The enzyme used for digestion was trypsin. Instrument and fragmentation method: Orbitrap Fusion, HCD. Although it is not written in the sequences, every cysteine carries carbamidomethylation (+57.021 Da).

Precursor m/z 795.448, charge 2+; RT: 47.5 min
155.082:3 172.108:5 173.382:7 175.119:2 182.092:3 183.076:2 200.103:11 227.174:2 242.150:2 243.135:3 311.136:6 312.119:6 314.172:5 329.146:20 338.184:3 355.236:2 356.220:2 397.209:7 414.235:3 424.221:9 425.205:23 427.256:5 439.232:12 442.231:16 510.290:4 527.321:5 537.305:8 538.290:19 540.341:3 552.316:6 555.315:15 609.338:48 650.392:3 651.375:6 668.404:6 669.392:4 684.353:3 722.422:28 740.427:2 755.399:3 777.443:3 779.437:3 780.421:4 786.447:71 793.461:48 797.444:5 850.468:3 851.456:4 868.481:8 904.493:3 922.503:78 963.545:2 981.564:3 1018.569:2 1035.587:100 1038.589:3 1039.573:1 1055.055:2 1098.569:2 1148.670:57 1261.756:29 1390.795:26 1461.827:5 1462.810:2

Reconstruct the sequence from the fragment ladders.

Converting the precursor at m/z 795.448 (2+) to neutral mass gives 1588.881 Da.

y series from the C-terminal end, starting value H2O + H+ (19.018):
y1 175.119: +156.101 = R
y2 338.184: +163.065 = Y
y3 439.232: +101.048 = T
y4 552.316: +113.084 = L/I
y5 609.338: +57.022 = G
y6 722.422: +113.084 = L/I
y7 793.461: +71.039 = A
y8 922.503: +129.042 = perhaps E
y9 1035.587: +113.084 = L/I
y10 1148.670: +113.083 = L/I
y11 1261.756: +113.086 = L/I
y12 1390.795: +129.039 = E
y13 1461.827: +71.032 = A
From the last y ion to the intact peptide (MH+): 128.06 = Q

The b series is read from the N-terminus and starts from a proton (1.007):
b2 200.103: +199.096 = possibly A + Q (order not shown)
b3 329.146: +129.043 = E
b4 442.231: +113.085 = L/I
b5 555.315: +113.084 = L/I
b6 668.404: +113.089 = L/I
b7 797.444: +129.040 = perhaps E
b8 868.481: +71.037 = A
b9 981.564: +113.083 = L/I
b10 1038.589: +57.025 = G

So far the sequence reads QAELLL{129.040}ALGLTYR, with masses in place of the unread parts. Each L may be isoleucine.

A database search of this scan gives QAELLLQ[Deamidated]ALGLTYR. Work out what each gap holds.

Q[Deamidated] accounts for the 129.040 gap (calc. 129.043).
Peptide mass: 1588.882 Da (calculated).

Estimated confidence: very strong
Interpreted peaks:
| m/z | ion |
|---|---|
| 175.119 | y1+ +R |
| 338.184 | y2+ +Y |
| 439.232 | y3+ +T |
| 552.316 | y4+ +L |
| 609.338 | y5+ +G |
| 722.422 | y6+ +L |
| 793.461 | y7+ +A |
| 922.503 | y8+ +Q[Deamidated] |
| 1035.587 | y9+ +L |
| 1148.670 | y10+ +L |
| 1261.756 | y11+ +L |
| 1390.795 | y12+ +E |
| 1461.827 | y13+ +A |
| 200.103 | b2+ +QA |
| 329.146 | b3+ +E |
| 442.231 | b4+ +L |
| 555.315 | b5+ +L |
| 668.404 | b6+ +L |
| 797.444 | b7+ +Q[Deamidated] |
| 868.481 | b8+ +A |
| 981.564 | b9+ +L |
| 1038.589 | b10+ +G |
| 904.493 | y8-H2O+ |
| 1018.569 | y9-NH3+ |
| 182.092 | b2-H2O+ |
| 183.076 | b2-NH3+ |
| 311.136 | b3-H2O+ |
| 312.119 | b3-NH3+ |
| 424.221 | b4-H2O+ |
| 425.205 | b4-NH3+ |
| 537.305 | b5-H2O+ |
| 538.290 | b5-NH3+ |
| 650.392 | b6-H2O+ |
| 651.375 | b6-NH3+ |
| 779.437 | b7-H2O+ |
| 780.421 | b7-NH3+ |
| 850.468 | b8-H2O+ |
| 851.456 | b8-NH3+ |
| 172.108 | a2+ |
| 414.235 | a4+ |
| 527.321 | a5+ |
| 786.447 | precursor-H2O++ |
| 227.174 | internal LL |
| 242.150 | internal ALG |
| 243.135 | internal EL |
| 314.172 | internal AEL |
| 355.236 | internal ALGL |
| 356.220 | internal ELL |
| 427.256 | internal AELL |